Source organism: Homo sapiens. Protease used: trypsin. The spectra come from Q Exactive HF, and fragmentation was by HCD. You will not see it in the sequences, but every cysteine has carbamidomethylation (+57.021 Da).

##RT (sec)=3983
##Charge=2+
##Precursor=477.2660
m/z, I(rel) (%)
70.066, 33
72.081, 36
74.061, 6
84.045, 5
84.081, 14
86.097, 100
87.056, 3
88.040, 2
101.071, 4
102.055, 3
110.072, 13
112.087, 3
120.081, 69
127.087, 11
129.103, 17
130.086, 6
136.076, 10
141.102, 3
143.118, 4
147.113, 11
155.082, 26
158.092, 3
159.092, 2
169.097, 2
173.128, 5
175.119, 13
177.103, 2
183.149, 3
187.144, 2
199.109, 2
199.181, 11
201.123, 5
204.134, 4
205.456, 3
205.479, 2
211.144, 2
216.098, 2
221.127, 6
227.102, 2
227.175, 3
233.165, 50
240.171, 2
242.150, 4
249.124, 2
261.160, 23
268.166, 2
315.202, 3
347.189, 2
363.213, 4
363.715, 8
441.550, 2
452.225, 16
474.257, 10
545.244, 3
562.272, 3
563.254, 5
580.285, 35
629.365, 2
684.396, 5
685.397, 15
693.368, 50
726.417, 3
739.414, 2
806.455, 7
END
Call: FLIQYNR
Confidence: confident, 98%
PTMs: none | Calculated monoisotopic mass: 952.5131 Da | Precursor mass error: +4.6 ppm | Explained intensity: 59% | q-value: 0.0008 | Protein match: Ribonuclease P/MRP protein subunit POP5 (POP5, Q969H6) | Position in protein: 113-119 | Organism: Homo sapiens | Neutral mass: 952.517 Da | Residues whose order the peaks leave open: Y5-N6
Fragment matches: y1 +R = 175.119, y3 +YN = 452.225, y4 +Q = 580.285, y5 +I = 693.368, y5++ = 347.189, y6 +L = 806.455, b2 +FL = 261.160, y1-NH3 = 158.092, y4-H2O = 562.272, y4-NH3 = 563.254, a2 = 233.165, int. LI-CO = 199.181, int. LI = 227.175, int. IQ = 242.150, imm Q-NH3 = 84.045, imm L/I = 86.097, imm N = 87.056, imm Q = 101.071, imm R-NH3 = 112.087, imm F = 120.081, imm Y = 136.076